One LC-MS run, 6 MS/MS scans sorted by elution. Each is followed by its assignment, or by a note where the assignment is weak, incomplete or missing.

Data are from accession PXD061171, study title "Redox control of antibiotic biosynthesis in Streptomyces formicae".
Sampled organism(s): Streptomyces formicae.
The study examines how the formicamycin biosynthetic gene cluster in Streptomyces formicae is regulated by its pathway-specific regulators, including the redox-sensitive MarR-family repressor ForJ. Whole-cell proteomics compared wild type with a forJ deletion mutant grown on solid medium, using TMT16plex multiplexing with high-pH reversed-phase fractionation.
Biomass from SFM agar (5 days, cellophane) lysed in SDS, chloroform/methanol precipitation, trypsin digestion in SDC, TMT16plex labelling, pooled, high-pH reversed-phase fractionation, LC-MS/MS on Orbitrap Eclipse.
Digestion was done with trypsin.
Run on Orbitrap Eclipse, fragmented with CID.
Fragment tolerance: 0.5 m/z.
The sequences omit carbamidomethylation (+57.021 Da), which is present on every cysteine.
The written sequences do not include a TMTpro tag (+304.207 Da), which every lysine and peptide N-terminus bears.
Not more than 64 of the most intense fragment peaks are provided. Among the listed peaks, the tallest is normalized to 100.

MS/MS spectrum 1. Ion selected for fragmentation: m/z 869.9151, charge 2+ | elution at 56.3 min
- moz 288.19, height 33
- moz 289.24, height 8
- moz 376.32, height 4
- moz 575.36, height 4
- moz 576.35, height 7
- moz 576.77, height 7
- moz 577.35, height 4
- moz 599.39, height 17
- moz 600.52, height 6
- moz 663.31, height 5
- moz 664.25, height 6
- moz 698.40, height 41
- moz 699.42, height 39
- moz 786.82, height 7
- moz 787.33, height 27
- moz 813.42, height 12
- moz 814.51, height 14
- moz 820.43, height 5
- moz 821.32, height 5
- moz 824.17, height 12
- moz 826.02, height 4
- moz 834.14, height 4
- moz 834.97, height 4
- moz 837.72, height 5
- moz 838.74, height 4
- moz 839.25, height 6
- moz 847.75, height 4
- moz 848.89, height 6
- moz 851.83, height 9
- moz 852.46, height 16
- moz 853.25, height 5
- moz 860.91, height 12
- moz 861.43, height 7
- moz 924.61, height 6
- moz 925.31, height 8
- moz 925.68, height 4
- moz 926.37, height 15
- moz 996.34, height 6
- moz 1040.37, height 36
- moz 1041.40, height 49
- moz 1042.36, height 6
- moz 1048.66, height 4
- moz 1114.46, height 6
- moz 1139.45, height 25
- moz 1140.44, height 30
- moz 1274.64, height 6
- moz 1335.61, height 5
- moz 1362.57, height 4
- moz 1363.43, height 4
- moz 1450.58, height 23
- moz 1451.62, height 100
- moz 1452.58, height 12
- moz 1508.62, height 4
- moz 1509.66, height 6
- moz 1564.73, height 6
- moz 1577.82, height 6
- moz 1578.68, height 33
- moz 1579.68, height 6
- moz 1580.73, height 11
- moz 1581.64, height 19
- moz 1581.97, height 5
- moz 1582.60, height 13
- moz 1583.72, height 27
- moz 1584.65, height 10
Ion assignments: y2 at 288.19; y5 at 599.39; y6 at 698.40; y7 at 813.42; b5 at 925.31; b6 at 1040.37; b7 at 1139.45; b9 at 1335.61; b10 at 1450.58; b3-H2O at 664.25; y5 M+1 at 600.52
Top candidate: CCGQDDVPVDLR isolated at M+1
Confidence: 55%
Other possibilities: CCGQ(+0.98)DDVPVDLR [5%]

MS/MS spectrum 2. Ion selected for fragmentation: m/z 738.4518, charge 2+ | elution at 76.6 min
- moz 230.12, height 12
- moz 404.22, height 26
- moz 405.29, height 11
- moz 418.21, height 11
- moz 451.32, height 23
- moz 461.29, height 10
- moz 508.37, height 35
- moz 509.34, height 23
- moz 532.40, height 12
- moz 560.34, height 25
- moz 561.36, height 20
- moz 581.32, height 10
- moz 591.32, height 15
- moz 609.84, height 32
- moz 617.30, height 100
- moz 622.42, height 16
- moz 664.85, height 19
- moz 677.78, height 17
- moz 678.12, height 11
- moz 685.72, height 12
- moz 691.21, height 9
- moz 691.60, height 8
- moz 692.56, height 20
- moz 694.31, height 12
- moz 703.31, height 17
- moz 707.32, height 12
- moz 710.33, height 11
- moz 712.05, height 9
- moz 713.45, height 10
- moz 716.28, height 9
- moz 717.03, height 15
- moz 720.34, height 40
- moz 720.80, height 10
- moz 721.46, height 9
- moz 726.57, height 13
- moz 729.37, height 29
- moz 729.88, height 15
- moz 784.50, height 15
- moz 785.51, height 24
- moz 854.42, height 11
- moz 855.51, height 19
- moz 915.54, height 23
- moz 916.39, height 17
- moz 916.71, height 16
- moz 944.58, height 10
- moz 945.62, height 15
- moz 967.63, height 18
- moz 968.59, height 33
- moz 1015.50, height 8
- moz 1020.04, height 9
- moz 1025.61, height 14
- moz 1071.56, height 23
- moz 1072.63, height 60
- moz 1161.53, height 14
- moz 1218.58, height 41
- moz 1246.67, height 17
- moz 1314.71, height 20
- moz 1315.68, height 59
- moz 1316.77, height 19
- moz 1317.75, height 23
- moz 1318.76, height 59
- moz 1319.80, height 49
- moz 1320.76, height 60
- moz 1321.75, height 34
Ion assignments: y1 at 451.32; y2 at 508.37; y4 at 784.50; y5 at 915.54; y7 at 1071.56; b1 at 404.22; b2 at 461.29; b3 at 560.34; b5 at 854.42; b6 at 967.63; a3 at 532.40; y5 M+1 at 916.39
Top candidate: VGVMYLGK isolated at M+1
Confidence: 90%

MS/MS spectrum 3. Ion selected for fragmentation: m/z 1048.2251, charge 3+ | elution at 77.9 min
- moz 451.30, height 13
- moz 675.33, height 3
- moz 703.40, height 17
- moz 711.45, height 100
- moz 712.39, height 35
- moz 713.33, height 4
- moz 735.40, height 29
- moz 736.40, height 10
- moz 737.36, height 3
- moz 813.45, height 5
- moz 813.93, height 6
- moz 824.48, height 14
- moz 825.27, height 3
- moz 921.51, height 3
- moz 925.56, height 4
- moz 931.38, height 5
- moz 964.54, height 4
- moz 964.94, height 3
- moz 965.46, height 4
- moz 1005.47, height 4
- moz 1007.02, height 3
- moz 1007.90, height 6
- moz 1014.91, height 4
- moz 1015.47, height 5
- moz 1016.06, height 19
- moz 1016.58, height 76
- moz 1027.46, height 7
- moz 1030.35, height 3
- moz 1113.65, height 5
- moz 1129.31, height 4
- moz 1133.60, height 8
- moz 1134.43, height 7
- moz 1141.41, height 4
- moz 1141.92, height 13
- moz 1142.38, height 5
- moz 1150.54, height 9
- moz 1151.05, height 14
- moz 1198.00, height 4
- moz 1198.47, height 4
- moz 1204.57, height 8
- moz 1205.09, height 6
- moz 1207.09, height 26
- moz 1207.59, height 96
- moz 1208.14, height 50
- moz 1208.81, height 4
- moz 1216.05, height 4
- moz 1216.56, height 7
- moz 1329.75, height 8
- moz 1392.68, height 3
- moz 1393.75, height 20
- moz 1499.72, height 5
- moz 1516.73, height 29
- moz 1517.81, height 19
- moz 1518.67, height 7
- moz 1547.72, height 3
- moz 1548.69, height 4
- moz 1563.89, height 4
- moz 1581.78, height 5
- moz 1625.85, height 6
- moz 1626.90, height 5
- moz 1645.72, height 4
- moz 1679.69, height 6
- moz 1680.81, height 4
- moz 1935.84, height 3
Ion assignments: y1 at 451.30; y3 at 711.45; y4 at 824.48; y5 at 925.56; y7 at 1113.65; y11 at 1625.85; y11(2+) at 813.93; y19(2+) at 1204.57; b4 at 735.40; b6 at 931.38; b8 at 1133.60; b12 at 1516.73; b15(2+) at 964.54; b16(2+) at 1014.91; b20(2+) at 1216.05; b12-NH3 at 1499.72; b19-H2O(2+) at 1150.54; b20-H2O(2+) at 1207.59; y3 M+1 at 712.39; b4 M+1 at 736.40; b12 M+1 at 1517.81; y11 M+1 at 1626.90
Top candidate: TETVPVSDPASQPQWTSTTLPYK isolated at M+1
Confidence: 80%
Other possibilities: TETVPVSDPASQ(+0.98)PQWTSTTLPYK [5%]

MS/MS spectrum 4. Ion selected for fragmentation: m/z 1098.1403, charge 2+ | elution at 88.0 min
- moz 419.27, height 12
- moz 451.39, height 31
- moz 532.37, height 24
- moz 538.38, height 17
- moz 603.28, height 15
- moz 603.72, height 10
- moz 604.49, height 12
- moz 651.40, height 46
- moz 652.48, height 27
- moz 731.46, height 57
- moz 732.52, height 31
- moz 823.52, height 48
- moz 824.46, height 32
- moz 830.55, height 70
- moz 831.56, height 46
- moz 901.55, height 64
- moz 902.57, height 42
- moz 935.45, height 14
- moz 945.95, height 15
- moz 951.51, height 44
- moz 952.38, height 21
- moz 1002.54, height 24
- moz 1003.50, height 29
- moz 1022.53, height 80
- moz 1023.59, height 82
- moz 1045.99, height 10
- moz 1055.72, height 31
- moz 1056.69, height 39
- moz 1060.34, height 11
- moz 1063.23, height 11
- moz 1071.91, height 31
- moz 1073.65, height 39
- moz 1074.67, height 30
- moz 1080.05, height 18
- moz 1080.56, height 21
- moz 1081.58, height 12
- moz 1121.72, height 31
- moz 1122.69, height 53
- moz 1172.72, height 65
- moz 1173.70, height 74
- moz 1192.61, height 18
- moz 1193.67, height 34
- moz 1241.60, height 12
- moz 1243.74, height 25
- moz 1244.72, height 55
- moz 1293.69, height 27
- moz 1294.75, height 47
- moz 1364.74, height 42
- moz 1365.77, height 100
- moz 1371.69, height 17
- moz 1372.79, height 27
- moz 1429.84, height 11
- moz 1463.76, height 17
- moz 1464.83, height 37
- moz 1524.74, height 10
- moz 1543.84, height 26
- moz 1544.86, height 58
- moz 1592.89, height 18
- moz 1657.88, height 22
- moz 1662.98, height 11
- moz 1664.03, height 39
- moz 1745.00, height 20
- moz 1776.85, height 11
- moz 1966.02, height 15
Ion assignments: y1 at 451.39; y2 at 538.38; y3 at 651.40; y5 at 823.52; y6 at 951.51; y7 at 1022.53; y8 at 1121.72; y9 at 1192.61; y10 at 1293.69; y11 at 1364.74; y12 at 1463.76; y14 at 1662.98; b1 at 419.27; b2 at 532.37; b3 at 603.28; b4 at 731.46; b5 at 830.55; b6 at 901.55; b7 at 1002.54; b8 at 1073.65; b9 at 1172.72; b10 at 1243.74; b11 at 1371.69; b13 at 1543.84; b4 M+1 at 732.52; y5 M+1 at 824.46; b5 M+1 at 831.56; b6 M+1 at 902.57; y6 M+1 at 952.38; b8 M+1 at 1074.67
Top candidate: NIAQVATAVAQGDLSK isolated at M+1
Confidence: 65%
Other possibilities: NIAQVATAVAQ(+0.98)GDLSK [30%]

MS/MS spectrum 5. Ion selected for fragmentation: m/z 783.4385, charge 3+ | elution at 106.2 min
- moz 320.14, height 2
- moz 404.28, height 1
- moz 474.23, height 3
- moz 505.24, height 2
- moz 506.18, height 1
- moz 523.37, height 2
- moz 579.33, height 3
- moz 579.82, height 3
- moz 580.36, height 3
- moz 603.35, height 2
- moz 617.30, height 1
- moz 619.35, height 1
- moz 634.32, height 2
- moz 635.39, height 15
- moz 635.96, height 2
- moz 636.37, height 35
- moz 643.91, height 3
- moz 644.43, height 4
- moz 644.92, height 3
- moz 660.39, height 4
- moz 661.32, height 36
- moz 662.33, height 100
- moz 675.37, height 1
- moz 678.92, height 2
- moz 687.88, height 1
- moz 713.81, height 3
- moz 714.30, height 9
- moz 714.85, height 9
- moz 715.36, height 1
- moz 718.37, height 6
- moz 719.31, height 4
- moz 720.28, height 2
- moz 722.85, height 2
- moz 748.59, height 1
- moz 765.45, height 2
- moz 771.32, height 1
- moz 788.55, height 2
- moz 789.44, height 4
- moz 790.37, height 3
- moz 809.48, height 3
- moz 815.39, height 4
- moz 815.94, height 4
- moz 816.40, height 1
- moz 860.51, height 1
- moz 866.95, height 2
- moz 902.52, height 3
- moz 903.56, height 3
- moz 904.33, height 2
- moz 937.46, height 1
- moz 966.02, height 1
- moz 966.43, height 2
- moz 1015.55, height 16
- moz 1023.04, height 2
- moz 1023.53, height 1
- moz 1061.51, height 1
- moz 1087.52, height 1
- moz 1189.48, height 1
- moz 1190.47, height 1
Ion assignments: y4 at 474.23; y5 at 603.35; y6 at 718.37; y7 at 789.44; y8 at 902.52; b10(2+) at 643.91; b12-H2O(2+) at 714.30
Top candidate: SLGLIAGQLESALADEGLER isolated at M+2
Confidence: 80%
Other possibilities: SLGLIAGQ(+0.98)LESALADEGLER isolated at M+1 [10%]

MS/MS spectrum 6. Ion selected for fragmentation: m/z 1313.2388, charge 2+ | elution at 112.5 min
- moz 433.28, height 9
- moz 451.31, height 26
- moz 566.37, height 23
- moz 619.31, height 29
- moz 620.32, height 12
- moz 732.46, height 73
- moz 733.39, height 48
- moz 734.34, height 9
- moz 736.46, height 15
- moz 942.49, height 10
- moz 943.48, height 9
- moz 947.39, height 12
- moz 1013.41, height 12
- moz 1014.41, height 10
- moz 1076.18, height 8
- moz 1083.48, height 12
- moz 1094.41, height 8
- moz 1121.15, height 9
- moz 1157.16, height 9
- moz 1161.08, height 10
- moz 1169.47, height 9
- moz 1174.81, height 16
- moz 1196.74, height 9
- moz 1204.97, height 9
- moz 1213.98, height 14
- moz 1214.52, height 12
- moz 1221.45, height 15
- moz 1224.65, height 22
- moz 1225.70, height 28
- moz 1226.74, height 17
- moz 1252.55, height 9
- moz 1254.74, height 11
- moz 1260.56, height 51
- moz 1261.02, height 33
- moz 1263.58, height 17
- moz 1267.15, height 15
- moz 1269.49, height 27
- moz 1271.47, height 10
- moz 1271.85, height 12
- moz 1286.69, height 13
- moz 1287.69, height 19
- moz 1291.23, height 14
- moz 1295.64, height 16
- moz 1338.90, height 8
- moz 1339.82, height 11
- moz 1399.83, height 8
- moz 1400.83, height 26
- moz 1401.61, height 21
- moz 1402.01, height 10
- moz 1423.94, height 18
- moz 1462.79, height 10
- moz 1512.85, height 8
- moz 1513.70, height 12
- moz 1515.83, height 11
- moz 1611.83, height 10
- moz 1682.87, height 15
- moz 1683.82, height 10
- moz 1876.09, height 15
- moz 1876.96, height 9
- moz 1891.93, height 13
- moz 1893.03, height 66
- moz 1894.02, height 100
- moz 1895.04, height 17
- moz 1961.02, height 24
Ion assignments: y1 at 451.31; y2 at 566.37; y4 at 736.46; y8 at 1224.65; y14 at 1891.93; b2 at 433.28; b3 at 619.31; b4 at 732.46; b6 at 942.49; b9 at 1286.69; b10 at 1399.83; b3 M+1 at 620.32
Top candidate: GAWLPLACILNCTLAVDK isolated at M+2
Confidence: 75%
Other possibilities: GAWLPLACILN(+0.98)CTLAVDK isolated at M+1 [20%]